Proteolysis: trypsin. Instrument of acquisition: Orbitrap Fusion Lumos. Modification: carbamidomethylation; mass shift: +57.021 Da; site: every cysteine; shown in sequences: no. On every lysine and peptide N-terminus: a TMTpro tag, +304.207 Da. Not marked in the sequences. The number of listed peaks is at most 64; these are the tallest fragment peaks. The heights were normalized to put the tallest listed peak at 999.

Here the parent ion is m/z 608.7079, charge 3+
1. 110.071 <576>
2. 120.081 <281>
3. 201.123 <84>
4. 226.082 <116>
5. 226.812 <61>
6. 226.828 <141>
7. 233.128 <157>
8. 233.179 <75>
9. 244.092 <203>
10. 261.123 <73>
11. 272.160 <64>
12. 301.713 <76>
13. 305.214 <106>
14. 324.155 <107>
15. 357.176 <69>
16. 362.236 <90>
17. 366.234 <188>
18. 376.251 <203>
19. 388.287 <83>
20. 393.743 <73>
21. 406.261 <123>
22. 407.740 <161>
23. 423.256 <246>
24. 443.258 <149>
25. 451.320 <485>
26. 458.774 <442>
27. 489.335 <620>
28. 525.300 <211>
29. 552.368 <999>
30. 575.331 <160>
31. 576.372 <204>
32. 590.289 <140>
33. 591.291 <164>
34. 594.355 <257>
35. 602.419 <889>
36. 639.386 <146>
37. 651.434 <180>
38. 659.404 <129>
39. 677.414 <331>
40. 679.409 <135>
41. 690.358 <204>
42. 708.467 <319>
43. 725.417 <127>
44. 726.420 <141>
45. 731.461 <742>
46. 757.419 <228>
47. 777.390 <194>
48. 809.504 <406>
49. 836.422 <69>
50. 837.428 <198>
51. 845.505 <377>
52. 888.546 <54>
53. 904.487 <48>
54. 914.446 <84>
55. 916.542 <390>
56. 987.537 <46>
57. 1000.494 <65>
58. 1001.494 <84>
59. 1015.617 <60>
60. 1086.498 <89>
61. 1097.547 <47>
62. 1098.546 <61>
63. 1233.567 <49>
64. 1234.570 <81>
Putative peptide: ALIQ(+0.98)NAVTGVTK
Certainty: confident, 99%
Modifications: deamidation on Q4
Elemental formula: C69[13C]14H144N16[15N]4O24
Matched intensity: 45%
Bond coverage: 10 of 11
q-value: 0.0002
Organism: Bdellovibrio bacteriovorus
Annotation:
* 552.368 = y2
* 602.419 = b3
* 731.461 = b4
* 489.335 = b2
* 451.320 = y1
* 809.504 = y5
* 916.542 = b6
* 845.505 = b5
* 376.251 = b1
* 244.092 = internal Q(+0.98)N
* 651.434 = y3
* 305.214 = cleaved tag
* 201.123 = internal VT
* 357.176 = internal IQ(+0.98)N
* 272.160 = internal AVT
* 1015.617 = b7
* 888.546 = a6